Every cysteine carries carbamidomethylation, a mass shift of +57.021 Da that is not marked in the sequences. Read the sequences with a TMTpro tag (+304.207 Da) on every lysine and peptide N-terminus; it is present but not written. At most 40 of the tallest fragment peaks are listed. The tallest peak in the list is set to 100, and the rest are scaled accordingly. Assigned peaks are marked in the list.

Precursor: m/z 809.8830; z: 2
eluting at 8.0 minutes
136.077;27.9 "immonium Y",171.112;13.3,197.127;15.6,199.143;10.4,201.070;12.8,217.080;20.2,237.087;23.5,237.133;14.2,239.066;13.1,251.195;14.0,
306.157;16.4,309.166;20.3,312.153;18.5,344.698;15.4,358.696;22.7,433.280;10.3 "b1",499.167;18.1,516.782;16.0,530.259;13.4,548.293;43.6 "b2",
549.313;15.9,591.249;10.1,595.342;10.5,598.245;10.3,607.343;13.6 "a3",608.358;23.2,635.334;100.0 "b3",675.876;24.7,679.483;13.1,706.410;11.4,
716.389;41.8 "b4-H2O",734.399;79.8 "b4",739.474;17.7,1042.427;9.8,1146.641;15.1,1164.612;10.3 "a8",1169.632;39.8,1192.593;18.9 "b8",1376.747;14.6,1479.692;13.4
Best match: QDSVITDEMNY
Reliability: 95%
Modified residues: only the fixed ones
Chemical formula: C62[13C]7H108N14[15N]2O26S
Calculated mass: 1617.7517 Da
Mass error: -0.2 ppm
Bonds covered: 5 of 10
Protein match: Glutamate--cysteine ligase catalytic subunit (GCLC, P48506)

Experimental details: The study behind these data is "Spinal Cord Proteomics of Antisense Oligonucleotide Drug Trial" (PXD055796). The sample under study is from Homo sapiens. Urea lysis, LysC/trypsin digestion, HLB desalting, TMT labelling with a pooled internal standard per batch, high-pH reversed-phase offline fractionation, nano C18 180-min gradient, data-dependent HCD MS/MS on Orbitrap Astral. Sample details: run type: fraction series; material: spinal cord tissue; extract: high-pH reversed-phase peptide fraction; fraction: 28. Proteins were proteolysed with trypsin. Precursors were fragmented using HCD; instrument: Orbitrap Astral.